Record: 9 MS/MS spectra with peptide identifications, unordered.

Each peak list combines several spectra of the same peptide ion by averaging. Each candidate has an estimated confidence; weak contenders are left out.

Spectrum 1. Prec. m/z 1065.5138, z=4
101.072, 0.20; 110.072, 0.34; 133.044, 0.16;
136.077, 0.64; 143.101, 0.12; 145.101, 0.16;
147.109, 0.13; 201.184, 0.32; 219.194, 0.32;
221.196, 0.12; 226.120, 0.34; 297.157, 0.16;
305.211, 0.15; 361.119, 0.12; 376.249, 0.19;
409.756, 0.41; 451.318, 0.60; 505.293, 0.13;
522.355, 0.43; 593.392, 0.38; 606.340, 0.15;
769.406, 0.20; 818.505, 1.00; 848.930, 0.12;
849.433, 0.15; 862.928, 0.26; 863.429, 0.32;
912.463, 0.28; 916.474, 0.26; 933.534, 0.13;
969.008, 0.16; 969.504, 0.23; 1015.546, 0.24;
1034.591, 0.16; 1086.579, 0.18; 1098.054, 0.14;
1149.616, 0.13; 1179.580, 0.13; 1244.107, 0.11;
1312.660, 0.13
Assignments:
101.072,imm(Q)
110.072,imm(H)
133.044,imm(C(cam))
136.077,imm(Y)
226.120,PQ internal
297.157,PQA internal
305.211,intact tag
361.119,C(cam)AE internal
376.249,b1
409.756,y5²⁺
451.318,y1
505.293,b2
522.355,y2
593.392,y3
606.340,b3
769.406,b4
818.505,y5
862.928,b13²⁺
863.429,b13²⁺ M+1
912.463,b14²⁺
916.474,b5
933.534,y6
969.008,b15²⁺
969.504,b15²⁺ M+1
1015.546,b6
1034.591,y7
1086.579,b7
1098.054,b18²⁺
1149.616,y8
1179.580,b19²⁺
1312.660,y9
Candidates: {"(itraq8)-AETYFVALDDTGHVINSGYQTC(cam)AEYDTDPQAAK(itraq8)": "secure"}
Theoretical neutral mass: 4258.0262 Da; Protein: Osmotically-inducible putative lipoprotein OsmE (osmE, P0ADB1); Location: 80-112

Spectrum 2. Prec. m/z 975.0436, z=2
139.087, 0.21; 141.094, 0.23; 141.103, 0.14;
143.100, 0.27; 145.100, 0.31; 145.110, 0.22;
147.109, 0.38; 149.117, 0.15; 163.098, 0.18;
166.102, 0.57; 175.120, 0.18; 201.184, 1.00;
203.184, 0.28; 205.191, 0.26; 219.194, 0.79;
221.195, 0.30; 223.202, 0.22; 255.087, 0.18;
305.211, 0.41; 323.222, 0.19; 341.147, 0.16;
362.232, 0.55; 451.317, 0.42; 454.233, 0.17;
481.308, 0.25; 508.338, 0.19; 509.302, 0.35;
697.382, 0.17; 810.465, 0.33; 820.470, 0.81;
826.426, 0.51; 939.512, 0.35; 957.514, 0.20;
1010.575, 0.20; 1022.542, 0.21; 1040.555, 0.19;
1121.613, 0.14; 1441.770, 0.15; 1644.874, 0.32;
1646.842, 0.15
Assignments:
305.211,intact tag
362.232,b1
451.317,y1
481.308,a2
508.338,y2
509.302,b2
697.382,b4
810.465,y5
826.426,b5
939.512,b6
1010.575,y7
1022.542,b7-H2O
1040.555,b7
1121.613,b8-H2O
Candidates: {"(itraq8)-GFTSEITVTSNGK(itraq8)": "secure"}
Theoretical neutral mass: 1948.0727 Da; Protein: Phosphocarrier protein HPr (ptsH, P0AA04); Location: 28-40

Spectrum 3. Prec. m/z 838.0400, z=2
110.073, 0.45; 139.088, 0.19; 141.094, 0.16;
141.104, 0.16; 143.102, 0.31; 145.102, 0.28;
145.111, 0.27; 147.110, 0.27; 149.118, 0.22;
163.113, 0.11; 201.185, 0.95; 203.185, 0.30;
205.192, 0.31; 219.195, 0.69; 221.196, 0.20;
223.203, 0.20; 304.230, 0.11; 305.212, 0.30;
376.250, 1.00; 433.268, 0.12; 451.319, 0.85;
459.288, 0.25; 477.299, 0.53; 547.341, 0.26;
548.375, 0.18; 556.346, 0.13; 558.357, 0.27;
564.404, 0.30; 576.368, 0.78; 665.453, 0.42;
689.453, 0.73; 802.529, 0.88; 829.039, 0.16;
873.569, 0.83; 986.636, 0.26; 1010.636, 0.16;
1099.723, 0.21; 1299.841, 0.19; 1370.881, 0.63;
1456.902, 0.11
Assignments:
110.073,imm(H)
305.212,intact tag
376.250,b1
451.319,y1
459.288,b2-H2O
477.299,b2
547.341,b8-H2O²⁺
548.375,a3
556.346,b8²⁺
558.357,b3-H2O
564.404,y2
576.368,b3
665.453,y3
689.453,b4
829.039,parent-H2O²⁺
873.569,b6
986.636,y6
1010.636,b7
1099.723,y7
1299.841,y9
Candidates: {"(itraq8)-ATVILAHTIK(itraq8)": "secure"}
Theoretical neutral mass: 1674.0653 Da; Protein: Pyruvate dehydrogenase E1 component (aceE, P0AFG8); Location: 384-393

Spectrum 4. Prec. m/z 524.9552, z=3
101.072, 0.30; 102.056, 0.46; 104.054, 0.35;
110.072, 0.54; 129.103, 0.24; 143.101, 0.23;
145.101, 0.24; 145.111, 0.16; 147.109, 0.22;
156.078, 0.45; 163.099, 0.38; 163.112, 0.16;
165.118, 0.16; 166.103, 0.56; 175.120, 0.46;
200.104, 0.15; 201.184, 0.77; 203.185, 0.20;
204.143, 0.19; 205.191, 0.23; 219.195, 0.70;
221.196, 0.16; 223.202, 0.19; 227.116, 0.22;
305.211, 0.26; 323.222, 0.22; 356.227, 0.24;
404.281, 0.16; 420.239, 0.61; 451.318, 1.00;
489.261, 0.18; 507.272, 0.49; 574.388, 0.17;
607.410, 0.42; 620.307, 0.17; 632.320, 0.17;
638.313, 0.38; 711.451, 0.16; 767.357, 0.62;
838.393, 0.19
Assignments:
101.072,imm(Q)
102.056,imm(E)
104.054,imm(M)
305.211,intact tag
420.239,b1
451.318,y1
489.261,b2-H2O
507.272,b2
607.410,y3
620.307,b3-H2O
638.313,b3
767.357,b4
838.393,b5
Candidates: {"(itraq8)-DSMEAQGVK(itraq8)": "secure"}
Theoretical neutral mass: 1571.8439 Da; Protein: 5-oxoprolinase subunit C (pxpC, P75745); Location: 158-166

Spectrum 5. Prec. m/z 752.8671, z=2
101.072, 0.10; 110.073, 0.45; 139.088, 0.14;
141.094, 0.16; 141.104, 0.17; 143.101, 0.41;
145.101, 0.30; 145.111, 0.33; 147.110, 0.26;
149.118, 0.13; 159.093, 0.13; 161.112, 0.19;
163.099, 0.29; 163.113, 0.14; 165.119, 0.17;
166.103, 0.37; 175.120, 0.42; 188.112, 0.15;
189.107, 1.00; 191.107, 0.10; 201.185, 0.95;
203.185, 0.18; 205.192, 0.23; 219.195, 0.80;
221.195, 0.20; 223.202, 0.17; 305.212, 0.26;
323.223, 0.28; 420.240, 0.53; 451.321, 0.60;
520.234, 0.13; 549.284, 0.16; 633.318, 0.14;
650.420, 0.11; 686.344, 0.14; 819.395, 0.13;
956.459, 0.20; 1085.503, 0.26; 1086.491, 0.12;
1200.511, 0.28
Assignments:
101.072,imm(Q)
110.073,imm(H)
159.093,imm(W)
175.120,y1
305.212,intact tag
420.240,b1
520.234,y4
549.284,b2
633.318,y5
686.344,b3
819.395,y6
956.459,y7
1085.503,y8
1086.491,y8 M+1
Candidates: {"(itraq8)-DEHWIC(cam)GQR": "secure"}
Theoretical neutral mass: 1503.7196 Da; Protein: Glutathione S-transferase GstA (gstA, P0A9D2); Location: 142-150

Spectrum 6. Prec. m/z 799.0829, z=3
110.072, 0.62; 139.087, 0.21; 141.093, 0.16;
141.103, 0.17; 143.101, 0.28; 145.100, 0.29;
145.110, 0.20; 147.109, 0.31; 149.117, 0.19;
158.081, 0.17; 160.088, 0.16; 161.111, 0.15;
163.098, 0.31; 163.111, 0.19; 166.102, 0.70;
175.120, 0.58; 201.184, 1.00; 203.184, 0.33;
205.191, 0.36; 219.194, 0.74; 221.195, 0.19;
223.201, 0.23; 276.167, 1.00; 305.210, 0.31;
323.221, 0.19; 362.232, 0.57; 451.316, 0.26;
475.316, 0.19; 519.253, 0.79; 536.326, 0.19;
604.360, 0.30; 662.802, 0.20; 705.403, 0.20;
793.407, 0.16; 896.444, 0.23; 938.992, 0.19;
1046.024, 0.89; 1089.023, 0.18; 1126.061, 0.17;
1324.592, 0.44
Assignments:
110.072,imm(H)
175.120,y1
276.167,y2
305.210,intact tag
362.232,b1
475.316,b2
519.253,y4
536.326,b7²⁺
604.360,b3
662.802,y11²⁺
705.403,b4
793.407,parent-NH3³⁺
896.444,y15²⁺
938.992,b14²⁺
1324.592,y11
Candidates: {"(itraq8)-GLETPLRPPVHEMDNETR": "probable"}
Theoretical neutral mass: 2394.2268 Da; Protein: GTP cyclohydrolase 1 (folE, P0A6T5); Location: 19-36

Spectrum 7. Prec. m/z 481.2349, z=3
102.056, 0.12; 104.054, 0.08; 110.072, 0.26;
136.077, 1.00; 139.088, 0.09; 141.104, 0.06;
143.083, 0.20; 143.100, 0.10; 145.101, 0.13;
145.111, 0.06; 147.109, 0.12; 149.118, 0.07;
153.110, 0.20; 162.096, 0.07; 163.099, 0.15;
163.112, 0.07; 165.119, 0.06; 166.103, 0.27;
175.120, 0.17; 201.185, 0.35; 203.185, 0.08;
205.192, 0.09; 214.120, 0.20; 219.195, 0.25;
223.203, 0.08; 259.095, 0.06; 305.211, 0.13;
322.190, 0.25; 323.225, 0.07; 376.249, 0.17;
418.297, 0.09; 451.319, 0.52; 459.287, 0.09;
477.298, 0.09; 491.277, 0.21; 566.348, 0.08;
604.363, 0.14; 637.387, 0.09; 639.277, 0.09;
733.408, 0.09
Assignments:
136.077,imm(Y)
175.120,y1
305.211,intact tag
322.190,y2
376.249,b1
459.287,b2-H2O
477.298,b2
639.277,y5
Candidates: {"(itraq8)-ATYYSN(deam)DFR": "secure"}
Theoretical neutral mass: 1440.6828 Da; Protein: Elongation factor P (efp, P0A6N4); Location: 2-10

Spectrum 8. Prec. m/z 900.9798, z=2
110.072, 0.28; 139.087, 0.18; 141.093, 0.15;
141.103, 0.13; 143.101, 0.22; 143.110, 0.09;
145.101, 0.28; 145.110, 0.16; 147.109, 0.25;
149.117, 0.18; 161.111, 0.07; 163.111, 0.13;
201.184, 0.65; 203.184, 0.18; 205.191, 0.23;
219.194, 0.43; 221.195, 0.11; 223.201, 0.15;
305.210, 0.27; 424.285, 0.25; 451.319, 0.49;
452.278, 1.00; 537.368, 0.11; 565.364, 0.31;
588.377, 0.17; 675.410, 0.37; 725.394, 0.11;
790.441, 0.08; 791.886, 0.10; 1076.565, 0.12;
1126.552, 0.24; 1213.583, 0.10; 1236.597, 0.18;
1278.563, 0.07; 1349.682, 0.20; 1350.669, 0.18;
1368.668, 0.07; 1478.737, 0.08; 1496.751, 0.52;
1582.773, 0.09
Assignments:
110.072,imm(H)
305.210,intact tag
424.285,a1
451.319,y1
452.278,b1
537.368,a2
565.364,b2
588.377,y2
675.410,y3
725.394,b3
790.441,y4
1076.565,y7
1126.552,b7
1213.583,b8
1236.597,y8
1349.682,y9
1350.669,y9 M+1
Candidates: {"(itraq8)-FIC(cam)GTQDSHK(itraq8)": "secure"}
Theoretical neutral mass: 1799.9450 Da; Protein: 2-amino-3-ketobutyrate coenzyme A ligase (kbl, P0AB77); Location: 81-90

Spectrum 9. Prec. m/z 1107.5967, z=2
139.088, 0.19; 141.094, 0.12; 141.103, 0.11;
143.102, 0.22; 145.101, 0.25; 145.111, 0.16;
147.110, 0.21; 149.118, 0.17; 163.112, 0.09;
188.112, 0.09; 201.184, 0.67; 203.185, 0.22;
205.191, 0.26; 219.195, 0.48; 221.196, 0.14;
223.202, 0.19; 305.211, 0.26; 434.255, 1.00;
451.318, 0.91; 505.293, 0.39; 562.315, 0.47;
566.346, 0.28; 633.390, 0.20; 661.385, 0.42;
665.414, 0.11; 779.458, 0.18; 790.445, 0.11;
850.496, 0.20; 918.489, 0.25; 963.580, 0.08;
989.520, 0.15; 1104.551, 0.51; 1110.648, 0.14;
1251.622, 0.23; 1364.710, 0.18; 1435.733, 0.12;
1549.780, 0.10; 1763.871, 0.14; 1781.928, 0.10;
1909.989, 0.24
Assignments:
305.211,intact tag
434.255,b1
451.318,y1
505.293,b2
562.315,b3
566.346,y2
633.390,a4
661.385,b4
665.414,y3
779.458,y4
850.496,y5
918.489,b6
963.580,y6
989.520,b7
1104.551,b8
1110.648,y7
1251.622,b9
1364.710,b10
1435.733,b11
1549.780,b12
1763.871,b14
Candidates: {"(itraq8)-EAGVQEADFLANVDK(itraq8)": "secure"}
Theoretical neutral mass: 2213.1789 Da; Protein: Bifunctional aldehyde-alcohol dehydrogenase AdhE (adhE, P0A9Q7); Location: 817-831

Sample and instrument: The sample was prepared from Escherichia coli. Fragmentation by HCD.